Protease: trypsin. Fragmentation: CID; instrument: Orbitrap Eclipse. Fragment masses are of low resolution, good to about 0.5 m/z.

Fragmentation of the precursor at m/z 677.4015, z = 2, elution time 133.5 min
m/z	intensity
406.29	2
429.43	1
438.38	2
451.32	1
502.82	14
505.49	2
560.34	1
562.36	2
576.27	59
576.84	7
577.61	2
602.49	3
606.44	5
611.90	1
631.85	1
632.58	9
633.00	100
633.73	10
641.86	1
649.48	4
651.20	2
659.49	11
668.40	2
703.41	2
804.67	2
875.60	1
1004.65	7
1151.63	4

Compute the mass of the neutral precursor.
1352.788 Da, calculated as (m/z − 1.00728) × 2.

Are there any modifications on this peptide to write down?
Yes. Reportable: a TMTpro tag on the N-terminus.

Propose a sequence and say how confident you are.
[TMTpro]-LALTTAEFLA
How sure: secure, 99%
Other candidates: none

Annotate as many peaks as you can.
602.49	b3
668.40	p-H2O^2
875.60	b6
1004.65	b7
1151.63	b8

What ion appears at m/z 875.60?
The ion b6 gives the peak at m/z 875.60; it corresponds to the first 6 residues (LALTTA), charge 1+.

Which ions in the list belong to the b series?
b3, b6, b7 and b8.